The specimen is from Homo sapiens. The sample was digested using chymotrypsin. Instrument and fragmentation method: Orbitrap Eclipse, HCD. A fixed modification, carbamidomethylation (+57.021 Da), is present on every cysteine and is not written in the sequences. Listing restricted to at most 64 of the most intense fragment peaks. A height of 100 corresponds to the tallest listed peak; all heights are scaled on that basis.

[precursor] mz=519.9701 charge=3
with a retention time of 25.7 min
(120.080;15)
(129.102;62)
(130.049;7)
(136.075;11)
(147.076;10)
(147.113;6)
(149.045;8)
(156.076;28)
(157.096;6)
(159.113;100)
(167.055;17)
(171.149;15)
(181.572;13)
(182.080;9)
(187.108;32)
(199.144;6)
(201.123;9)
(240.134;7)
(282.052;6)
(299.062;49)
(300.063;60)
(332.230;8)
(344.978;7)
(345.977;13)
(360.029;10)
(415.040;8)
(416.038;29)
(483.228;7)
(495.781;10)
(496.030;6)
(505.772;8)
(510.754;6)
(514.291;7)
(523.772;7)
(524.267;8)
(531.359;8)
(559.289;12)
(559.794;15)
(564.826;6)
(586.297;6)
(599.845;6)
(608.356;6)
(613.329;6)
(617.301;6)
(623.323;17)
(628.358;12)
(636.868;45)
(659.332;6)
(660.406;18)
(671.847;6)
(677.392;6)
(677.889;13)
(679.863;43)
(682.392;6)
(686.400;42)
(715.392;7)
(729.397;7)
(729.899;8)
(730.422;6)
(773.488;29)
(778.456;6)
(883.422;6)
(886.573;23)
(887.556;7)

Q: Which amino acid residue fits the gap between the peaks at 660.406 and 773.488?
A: Spacing 113.082 -> leucine or isoleucine (L/I), residue mass 113.084.

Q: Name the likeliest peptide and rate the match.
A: SVVGSNQLIEAKGKK
Match confidence: 0.99

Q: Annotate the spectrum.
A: 159.113 = a2, 129.102 = y1-H2O, 636.868 = y12++, 686.400 = y13++, 187.108 = b2, 773.488 = y7, 886.573 = y8, 660.406 = y6, 677.889 = y13-NH3++, 628.358 = y12-NH3++, 531.359 = y5, 332.230 = y3, 514.291 = p-NH3+++, 599.845 = y11-NH3++, 608.356 = y11++, 677.392 = y13-H2O++, 147.113 = y1